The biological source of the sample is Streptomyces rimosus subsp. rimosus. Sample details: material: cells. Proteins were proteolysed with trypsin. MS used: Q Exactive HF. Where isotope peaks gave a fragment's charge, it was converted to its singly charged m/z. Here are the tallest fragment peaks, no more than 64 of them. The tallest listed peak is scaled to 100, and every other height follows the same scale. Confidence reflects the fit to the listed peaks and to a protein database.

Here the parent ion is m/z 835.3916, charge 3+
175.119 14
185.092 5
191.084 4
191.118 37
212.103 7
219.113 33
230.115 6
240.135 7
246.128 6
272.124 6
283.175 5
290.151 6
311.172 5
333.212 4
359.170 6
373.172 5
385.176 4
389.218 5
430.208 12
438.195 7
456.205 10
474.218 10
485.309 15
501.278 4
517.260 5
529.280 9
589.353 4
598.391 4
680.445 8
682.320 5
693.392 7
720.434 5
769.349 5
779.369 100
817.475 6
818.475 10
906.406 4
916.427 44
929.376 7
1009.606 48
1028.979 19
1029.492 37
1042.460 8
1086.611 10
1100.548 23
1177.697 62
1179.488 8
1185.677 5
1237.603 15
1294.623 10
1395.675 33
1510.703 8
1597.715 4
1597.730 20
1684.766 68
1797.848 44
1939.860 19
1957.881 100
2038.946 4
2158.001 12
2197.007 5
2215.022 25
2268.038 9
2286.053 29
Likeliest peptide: AFAGTVC(cam)LSSDTGHALHPNYTER (prob. 0.99)
Mods: carbamidomethylation on C7; Chemical formula: C107H162N32O36S; Precursor mass error: -0.8 ppm; Share of listed intensity explained: 67%; Bond coverage: 17 of 22; Source protein: Probable M18 family aminopeptidase 2 (apeB, A0ABY3Z2E8); Location: 303-325; Taxon: Streptomyces rimosus; Observed mass: 2503.153 Da; Order taken from the database: A1-F2, A15-L16, N19-E22
Fragment annotation:
1957.881 → y(17)
779.369 → y(6)
1684.766 → y(15)
1797.848 → y(16)
916.427 → y(7)
191.118 → a(2)
219.113 → b(2)
1395.675 → y(12)
2286.053 → y(21)
2215.022 → y(20)
1100.548 → y(9)
1597.730 → y(14)
1939.860 → y(17)-H2O
1028.979 → y(18)(2+)
1237.603 → y(10)
175.119 → y(1)
430.208 → b(5)-H2O
2158.001 → y(19)
1294.623 → y(11)
2268.038 → y(21)-H2O
529.280 → b(6)-H2O
1510.703 → y(13)
212.103 → PN internal
290.151 → b(3)
230.115 → AGT internal
2197.007 → y(20)-H2O
682.320 → y(5)
2038.946 → y(18)-H2O